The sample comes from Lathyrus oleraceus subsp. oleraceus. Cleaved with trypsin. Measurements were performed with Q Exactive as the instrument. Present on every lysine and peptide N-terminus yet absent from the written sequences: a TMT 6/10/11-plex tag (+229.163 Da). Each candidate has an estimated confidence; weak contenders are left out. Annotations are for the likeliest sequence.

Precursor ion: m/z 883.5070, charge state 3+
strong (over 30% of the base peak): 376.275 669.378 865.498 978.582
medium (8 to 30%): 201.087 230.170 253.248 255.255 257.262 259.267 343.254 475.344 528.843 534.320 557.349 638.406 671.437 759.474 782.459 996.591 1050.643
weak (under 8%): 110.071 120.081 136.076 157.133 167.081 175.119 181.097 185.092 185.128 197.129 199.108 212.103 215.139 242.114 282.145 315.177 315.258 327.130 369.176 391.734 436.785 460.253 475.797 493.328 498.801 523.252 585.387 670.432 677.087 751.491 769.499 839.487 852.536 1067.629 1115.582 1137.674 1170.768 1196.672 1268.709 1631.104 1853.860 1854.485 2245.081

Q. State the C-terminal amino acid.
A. K (lysine).

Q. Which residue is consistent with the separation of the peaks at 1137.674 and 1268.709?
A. Taking the difference yields 131.035, in agreement with methionine (M), residue mass 131.040.

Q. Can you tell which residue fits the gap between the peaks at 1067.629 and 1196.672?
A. The peaks are 129.043 apart, matching glutamate (E) with residue mass 129.043.

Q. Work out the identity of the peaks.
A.
y1 376.275
y2 475.344
y3 638.406
y4 751.491
y5 852.536
y7 1050.643
y8 1137.674
y9 1268.709
b1 343.254
b5 669.378
b6 782.459
b8 996.591
b9 1067.629
b10 1196.672
b7-H2O 865.498
b8-H2O 978.582
a1 315.258
internal IA-CO 157.133
internal SP-H2O 167.081
internal PT-H2O 181.097
internal SP 185.092
internal IA 185.128
internal IT-H2O 197.129
internal PT 199.108
internal AE 201.087
internal PGG 212.103
internal IT 215.139
internal PGGD 327.130
Y immonium 136.076
whole tag 230.170

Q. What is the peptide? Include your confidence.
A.
1) LPGGDITIAEALMSPTTIYVK (very strong)

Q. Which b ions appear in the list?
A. b1, b5, b6, b8, b9 and b10.